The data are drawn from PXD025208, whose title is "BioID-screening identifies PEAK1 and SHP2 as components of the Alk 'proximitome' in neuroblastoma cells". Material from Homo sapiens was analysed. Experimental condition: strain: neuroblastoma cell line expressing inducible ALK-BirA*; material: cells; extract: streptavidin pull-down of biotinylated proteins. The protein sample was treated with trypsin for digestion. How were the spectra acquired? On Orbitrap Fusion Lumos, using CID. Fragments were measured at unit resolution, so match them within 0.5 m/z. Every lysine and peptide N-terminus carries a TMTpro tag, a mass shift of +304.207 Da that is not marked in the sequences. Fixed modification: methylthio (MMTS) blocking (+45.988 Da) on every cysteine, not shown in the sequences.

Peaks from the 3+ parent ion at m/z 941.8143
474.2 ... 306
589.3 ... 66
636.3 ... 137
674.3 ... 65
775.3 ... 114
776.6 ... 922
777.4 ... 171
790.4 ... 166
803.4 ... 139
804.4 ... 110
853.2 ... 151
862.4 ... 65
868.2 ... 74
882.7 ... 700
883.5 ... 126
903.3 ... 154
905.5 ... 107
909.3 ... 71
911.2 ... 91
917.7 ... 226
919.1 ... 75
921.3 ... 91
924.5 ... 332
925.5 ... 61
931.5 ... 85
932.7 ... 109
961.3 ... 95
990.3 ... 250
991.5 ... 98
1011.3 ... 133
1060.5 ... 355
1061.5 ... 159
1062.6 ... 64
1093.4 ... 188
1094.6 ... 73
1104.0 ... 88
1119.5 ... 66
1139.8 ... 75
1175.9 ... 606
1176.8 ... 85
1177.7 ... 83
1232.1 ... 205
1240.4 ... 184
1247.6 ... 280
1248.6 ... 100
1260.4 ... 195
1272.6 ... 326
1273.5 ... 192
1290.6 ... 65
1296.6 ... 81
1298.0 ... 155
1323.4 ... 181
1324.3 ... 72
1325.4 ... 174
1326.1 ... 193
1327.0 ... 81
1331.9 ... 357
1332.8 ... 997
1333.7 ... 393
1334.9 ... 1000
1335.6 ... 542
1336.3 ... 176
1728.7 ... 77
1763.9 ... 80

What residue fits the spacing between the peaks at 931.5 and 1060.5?
The gap comes to 129.0. The residue that fits is glutamate (E), residue mass 129.0.

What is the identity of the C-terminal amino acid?
Arginine, symbol R.

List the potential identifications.
GPSAGEQEPDKESGASVDEVAR (very high, 99%)

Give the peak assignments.
  474.2 y(4)
  589.3 y(5)
  775.3 y(7)
  903.3 y(9)
  990.3 y(10)
  1119.5 y(11)
  776.6 y(12)²⁺
  1763.9 y(14)
  882.7 y(14)²⁺
  1011.3 y(16)²⁺
  1104.0 y(18)²⁺
  1139.8 y(19)²⁺
  674.3 b(5)
  803.4 b(6)
  931.5 b(7)
  1060.5 b(8)
  1272.6 b(10)
  853.2 b(11)²⁺
  917.7 b(12)²⁺
  961.3 b(13)²⁺
  1175.9 b(18)²⁺
  1240.4 b(19)²⁺
  1325.4 b(21)²⁺
  991.5 y(10) iso1
  1061.5 b(8) iso1
  1273.5 b(10) iso1